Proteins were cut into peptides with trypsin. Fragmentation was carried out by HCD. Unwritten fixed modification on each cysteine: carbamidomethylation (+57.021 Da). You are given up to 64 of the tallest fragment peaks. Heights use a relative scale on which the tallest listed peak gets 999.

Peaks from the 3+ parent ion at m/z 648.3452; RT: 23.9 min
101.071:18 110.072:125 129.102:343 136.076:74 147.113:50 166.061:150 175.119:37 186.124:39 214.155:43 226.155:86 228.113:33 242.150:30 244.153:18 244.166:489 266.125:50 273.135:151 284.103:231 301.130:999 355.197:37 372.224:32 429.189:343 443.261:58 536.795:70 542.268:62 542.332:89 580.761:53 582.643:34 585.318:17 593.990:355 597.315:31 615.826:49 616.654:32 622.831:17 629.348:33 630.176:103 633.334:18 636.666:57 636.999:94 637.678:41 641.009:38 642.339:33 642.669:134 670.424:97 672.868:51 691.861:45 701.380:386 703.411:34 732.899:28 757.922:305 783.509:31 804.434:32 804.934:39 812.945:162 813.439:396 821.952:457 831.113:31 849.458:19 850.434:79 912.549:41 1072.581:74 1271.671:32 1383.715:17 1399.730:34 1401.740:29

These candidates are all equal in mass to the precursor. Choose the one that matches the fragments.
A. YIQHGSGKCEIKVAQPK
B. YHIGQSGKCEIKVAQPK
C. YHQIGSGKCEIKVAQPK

YHQIGSGKCEIKVAQPK, listed as C. Ion types: b and y; matched: 17 for A, 16 for B and 21 for C.

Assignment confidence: 99%
Annotated peaks: 147.113 y1 | 244.166 y2 | 372.224 y3 | 443.261 y4 | 542.332 y5 | 670.424 y6 | 783.509 y7 | 912.549 y8 | 1072.581 y9 | 536.795 y9^2 | 629.348 y11^2 | 672.868 y12^2 | 1401.740 y13 | 701.380 y13^2 | 757.922 y14^2 | 821.952 y15^2 | 593.990 y16^3 | 301.130 b2 | 429.189 b3 | 542.268 b4 | 580.761 b10^2 | 850.434 b15^2 | 129.102 y1-H2O | 226.155 y2-H2O | 355.197 y3-NH3 | 812.945 y15-H2O^2 | 813.439 y15-NH3^2 | 273.135 a2 | 642.339 p-H2O^3 | 642.669 p-NH3^3 | 186.124 internal-GK | 214.155 internal-QI-CO | 242.150 internal-QI | 266.125 internal-HQ | 101.071 imm. Q | 110.072 imm. H | 136.076 imm. Y